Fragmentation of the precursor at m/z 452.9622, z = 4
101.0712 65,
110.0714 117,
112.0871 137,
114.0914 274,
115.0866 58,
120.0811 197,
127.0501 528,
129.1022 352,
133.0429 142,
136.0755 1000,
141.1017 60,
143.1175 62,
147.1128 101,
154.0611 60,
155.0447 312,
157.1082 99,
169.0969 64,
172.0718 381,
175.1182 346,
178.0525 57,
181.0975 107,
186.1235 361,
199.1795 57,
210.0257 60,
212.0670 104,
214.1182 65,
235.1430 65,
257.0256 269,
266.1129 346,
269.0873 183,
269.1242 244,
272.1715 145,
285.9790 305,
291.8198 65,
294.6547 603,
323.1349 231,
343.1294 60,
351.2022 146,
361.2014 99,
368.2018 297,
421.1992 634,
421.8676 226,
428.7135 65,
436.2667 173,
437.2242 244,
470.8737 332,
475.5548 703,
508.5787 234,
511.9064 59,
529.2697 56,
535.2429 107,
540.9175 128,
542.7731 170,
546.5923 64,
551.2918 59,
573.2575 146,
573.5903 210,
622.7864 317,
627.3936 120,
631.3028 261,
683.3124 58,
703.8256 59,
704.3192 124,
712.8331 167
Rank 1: GNNVYC(+57.02)LDREC(+57.02)RPR
Chance of being right: 99%
Competing matches: none in contention
Mods: carbamidomethylation on C6 and carbamidomethylation on C11; Chemical formula: C72H117N27O24S2; Precursor error: -0.5 ppm; Share of listed intensity explained: 54%; Bonds covered: 8 of 13; From protein: Coatomer subunit alpha (COPA, P53621); Taxon: Homo sapiens; Stretches of unproven order: G1-N2, C6-D8, R9-E10, C11-R12
Marked peaks:
* 112.0871 = imm(R-NH3)
* 133.0429 = imm(C(cam))
* 136.0755 = imm(Y)
* 154.0611 = b2-H2O
* 155.0447 = b2-NH3
* 157.1082 = y1-H2O
* 172.0718 = b2
* 175.1182 = y1
* 186.1235 = int(NV-CO)
* 214.1182 = int(NV)
* 269.0873 = b3-NH3
* 272.1715 = y2
* 291.8198 = y6 3+
* 294.6547 = y4 2+
* 421.1992 = y9 3+
* 428.7135 = y6-NH3 2+
* 437.2242 = y6 2+
* 475.5548 = y10 3+
* 508.5787 = y11 3+
* 542.7731 = y8-NH3 2+
* 546.5923 = y12 3+
* 622.7864 = y9-NH3 2+
* 631.3028 = y9 2+
* 703.8256 = y10-H2O 2+
* 704.3192 = y10-NH3 2+
* 712.8331 = y10 2+

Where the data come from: The biological source of the sample is Homo sapiens. The sample: material: colon tissue; method: LC-MS/MS, Q Exactive HF. Peptides were produced with trypsin as the protease. Peptides were fragmented with HCD.